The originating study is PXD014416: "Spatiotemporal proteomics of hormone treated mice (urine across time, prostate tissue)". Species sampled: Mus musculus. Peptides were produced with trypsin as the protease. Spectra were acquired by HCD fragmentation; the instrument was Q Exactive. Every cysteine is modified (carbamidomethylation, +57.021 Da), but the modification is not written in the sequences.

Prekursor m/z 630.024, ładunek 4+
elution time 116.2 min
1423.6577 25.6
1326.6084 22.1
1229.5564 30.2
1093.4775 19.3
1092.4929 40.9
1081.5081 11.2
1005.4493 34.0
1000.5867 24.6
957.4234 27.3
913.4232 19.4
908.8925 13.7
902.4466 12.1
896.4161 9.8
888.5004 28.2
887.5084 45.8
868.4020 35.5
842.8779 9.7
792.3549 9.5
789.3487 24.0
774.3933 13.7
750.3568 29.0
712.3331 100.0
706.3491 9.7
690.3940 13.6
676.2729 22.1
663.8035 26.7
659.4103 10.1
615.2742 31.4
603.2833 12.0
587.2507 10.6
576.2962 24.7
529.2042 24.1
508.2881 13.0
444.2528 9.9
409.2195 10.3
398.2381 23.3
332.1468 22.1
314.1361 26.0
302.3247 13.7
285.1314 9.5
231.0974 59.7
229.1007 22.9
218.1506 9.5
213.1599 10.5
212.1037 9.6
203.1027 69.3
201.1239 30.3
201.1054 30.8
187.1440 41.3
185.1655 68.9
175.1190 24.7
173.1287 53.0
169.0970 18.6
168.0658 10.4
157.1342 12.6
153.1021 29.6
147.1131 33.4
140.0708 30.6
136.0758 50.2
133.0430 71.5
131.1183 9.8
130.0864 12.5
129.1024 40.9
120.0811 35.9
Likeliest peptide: TETLCPMTCPPHSHYELCQR (firm, 99%)
PTMs: only the fixed ones | Elemental formula: C104H161N31O34S4 | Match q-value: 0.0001 | From protein: Mucin-2 (Fcgbpl1, E9PVG8) | Location: 710-729 | Precursor neutral mass: 2516.067 Da | Stretches of unproven order: T1-E2, L4-M7, Y15-E16, L17-Q19
Fragment ions: y1 = 175.1190; y4 = 576.2962; y6 = 868.4020; y7 = 1005.4493; y8 = 1092.4929; y9 = 1229.5564; y9²⁺ = 615.2742; y10 = 1326.6084; y10²⁺ = 663.8035; y11 = 1423.6577; y11²⁺ = 712.3331; y12²⁺ = 792.3549; y13²⁺ = 842.8779; y17²⁺ = 1093.4775; b2 = 231.0974; b3 = 332.1468; b3-H2O = 314.1361; b5-H2O = 587.2507; a2 = 203.1027; imm C(cam) = 133.0430; imm Y = 136.0758